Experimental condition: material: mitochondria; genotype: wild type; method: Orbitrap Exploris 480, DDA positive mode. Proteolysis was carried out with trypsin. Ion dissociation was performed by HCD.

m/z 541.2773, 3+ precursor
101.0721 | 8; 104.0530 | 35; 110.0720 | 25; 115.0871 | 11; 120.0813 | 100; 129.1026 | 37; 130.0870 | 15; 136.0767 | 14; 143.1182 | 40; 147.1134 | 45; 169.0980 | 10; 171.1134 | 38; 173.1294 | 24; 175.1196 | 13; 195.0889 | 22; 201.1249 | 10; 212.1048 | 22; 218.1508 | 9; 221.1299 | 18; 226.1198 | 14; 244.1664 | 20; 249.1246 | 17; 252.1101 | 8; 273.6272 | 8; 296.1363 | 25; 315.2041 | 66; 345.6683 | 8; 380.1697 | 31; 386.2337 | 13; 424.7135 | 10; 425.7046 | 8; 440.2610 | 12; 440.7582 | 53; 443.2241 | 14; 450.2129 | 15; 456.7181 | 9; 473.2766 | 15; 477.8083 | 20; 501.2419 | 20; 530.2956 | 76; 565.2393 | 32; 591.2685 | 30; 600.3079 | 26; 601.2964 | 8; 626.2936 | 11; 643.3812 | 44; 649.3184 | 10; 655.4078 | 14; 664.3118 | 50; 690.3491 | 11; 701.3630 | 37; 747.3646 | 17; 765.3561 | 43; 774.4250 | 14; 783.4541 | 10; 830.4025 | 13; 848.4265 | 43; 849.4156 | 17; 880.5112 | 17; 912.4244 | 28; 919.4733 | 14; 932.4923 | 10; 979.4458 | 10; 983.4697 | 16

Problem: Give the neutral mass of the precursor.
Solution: The neutral mass is 1620.810 Da, from (m/z − 1.00728) × 3.

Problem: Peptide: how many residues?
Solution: 17 residues long.

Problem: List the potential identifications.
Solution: GHGQPNVGTMLGSAPAK
Conf.: 0.99
Alternatives: -

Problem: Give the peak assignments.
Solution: immonium Q at 101.0721, immonium M at 104.0530, immonium H at 110.0720, y1-H2O at 129.1026, y1-NH3 at 130.0870, y1 at 147.1134, b2 at 195.0889, y2-NH3 at 201.1249, y2 at 218.1508, b3 at 252.1101, b6 2+ at 296.1363, y3 at 315.2041, b7 2+ at 345.6683, b4 at 380.1697, y5 at 473.2766, y6 at 530.2956, b6 at 591.2685, y7 at 643.3812, y8 at 774.4250, y10 at 932.4923, b10 at 979.4458

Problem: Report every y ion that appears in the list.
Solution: y1, y2, y3, y5, y6, y7, y8 and y10.